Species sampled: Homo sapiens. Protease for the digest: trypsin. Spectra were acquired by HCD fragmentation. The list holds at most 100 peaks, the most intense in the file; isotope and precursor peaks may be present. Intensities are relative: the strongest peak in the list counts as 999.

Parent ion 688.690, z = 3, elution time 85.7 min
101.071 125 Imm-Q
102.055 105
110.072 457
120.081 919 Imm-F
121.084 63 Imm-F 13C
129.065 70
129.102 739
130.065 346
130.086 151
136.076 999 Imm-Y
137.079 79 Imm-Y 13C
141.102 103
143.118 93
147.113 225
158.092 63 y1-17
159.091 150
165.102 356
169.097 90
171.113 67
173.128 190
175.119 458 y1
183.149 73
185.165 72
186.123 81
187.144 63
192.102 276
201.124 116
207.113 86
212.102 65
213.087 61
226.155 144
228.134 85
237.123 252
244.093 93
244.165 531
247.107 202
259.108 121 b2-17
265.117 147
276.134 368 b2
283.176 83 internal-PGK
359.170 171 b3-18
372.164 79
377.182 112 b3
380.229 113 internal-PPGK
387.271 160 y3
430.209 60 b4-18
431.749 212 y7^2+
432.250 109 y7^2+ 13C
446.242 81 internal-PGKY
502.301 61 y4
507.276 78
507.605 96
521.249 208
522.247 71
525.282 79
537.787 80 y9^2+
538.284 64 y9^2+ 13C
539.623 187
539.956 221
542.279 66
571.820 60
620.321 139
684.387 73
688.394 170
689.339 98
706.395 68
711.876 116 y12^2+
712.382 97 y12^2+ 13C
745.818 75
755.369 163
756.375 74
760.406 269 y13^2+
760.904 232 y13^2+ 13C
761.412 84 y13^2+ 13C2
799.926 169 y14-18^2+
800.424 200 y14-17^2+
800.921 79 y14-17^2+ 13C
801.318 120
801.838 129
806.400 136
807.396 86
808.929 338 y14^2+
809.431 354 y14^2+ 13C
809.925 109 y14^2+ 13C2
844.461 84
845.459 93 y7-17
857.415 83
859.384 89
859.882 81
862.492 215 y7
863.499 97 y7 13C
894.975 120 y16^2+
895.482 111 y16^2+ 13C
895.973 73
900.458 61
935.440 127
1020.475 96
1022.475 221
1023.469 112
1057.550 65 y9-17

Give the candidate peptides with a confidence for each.
FQTAPPGKYPN[Deamidated]GFRDVLR, strong